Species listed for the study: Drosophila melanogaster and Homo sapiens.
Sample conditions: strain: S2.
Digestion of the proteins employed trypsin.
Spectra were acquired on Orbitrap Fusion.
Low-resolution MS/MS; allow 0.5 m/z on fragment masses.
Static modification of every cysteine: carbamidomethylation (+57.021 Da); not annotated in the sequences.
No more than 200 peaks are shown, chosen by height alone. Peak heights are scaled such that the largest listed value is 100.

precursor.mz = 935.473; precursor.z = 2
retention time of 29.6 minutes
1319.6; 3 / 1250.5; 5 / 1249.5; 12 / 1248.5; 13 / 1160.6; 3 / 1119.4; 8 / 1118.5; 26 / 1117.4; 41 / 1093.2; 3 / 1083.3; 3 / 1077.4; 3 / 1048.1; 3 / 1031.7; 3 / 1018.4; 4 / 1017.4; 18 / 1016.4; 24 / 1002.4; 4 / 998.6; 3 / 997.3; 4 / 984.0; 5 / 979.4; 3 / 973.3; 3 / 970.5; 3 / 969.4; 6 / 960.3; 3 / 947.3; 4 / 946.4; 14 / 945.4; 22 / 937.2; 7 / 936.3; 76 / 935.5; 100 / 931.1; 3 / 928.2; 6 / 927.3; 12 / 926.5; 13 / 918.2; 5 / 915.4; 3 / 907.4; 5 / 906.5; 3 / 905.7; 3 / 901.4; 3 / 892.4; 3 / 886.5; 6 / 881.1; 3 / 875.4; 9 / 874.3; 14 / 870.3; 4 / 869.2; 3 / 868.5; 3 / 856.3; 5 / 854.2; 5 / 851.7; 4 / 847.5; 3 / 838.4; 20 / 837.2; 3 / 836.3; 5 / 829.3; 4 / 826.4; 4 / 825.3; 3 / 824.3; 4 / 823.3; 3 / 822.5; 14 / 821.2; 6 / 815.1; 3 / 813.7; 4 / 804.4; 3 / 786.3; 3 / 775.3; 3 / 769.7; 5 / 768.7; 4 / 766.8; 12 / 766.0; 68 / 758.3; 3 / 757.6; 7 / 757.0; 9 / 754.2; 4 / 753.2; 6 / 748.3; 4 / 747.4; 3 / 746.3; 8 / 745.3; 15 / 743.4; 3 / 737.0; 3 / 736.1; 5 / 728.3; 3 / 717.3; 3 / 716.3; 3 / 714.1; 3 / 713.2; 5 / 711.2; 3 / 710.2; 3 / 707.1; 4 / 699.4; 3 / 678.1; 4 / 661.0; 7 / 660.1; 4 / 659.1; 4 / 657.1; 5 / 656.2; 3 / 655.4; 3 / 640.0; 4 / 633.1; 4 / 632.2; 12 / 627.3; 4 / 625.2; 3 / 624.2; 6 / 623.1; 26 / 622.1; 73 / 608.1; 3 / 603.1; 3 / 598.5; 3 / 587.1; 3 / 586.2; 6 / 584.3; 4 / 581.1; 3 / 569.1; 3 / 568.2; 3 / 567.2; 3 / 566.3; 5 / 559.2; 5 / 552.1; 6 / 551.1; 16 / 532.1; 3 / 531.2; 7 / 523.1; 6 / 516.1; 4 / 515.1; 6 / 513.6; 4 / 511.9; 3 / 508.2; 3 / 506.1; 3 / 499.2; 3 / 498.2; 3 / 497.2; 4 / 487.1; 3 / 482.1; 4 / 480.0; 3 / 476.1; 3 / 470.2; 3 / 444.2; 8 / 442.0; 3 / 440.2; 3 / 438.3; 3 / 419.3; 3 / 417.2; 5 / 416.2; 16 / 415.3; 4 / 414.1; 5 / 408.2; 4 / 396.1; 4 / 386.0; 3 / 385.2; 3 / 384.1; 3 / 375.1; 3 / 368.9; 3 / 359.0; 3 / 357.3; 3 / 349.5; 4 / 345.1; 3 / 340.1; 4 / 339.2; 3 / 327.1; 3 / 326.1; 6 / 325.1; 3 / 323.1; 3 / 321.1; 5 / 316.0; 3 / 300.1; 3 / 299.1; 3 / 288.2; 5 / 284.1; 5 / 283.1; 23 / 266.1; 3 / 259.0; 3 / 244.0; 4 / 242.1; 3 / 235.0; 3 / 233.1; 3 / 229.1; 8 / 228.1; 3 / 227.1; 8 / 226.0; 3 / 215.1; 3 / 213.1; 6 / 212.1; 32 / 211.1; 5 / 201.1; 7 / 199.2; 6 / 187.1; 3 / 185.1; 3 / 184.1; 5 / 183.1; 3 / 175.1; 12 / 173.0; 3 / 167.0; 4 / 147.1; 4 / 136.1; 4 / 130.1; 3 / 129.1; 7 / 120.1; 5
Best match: (-17.03)-QDLPNAMTAAELTDKLR, 0.99
PTMs: cyclisation to pyroglutamate on the N-terminus | Intensity explained: 38% | Backbone bonds with an ion: 14 of 16 | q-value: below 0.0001 | Taxon: Drosophila melanogaster | Observed mass: 1868.931 Da | Residues the ladder does not order: Q1-D2, P4-N5
Assignments: [(175.1, "y1"), (227.1, "b2"), (288.2, "y2"), (416.2, "y3"), (417.2, "y3 M+1"), (523.1, "a5"), (531.2, "y4"), (551.1, "b5"), (552.1, "b5 M+1"), (622.1, "b6"), (623.1, "b6 M+1"), (632.2, "y5"), (633.1, "y5 M+1"), (728.3, "y6-NH3"), (745.3, "y6"), (746.3, "y6 M+1"), (753.2, "b7"), (757.0, "y14-H2O(2+)"), (766.0, "y14(2+)"), (822.5, "y15(2+)"), (836.3, "b8-H2O"), (854.2, "b8"), (874.3, "y7"), (875.4, "y7 M+1"), (926.5, "p-H2O(2+)"), (945.4, "y8"), (946.4, "y8 M+1"), (1016.4, "y9"), (1017.4, "y9 M+1"), (1117.4, "y10"), (1118.5, "y10 M+1"), (1248.5, "y11"), (1249.5, "y11 M+1"), (1319.6, "y12")]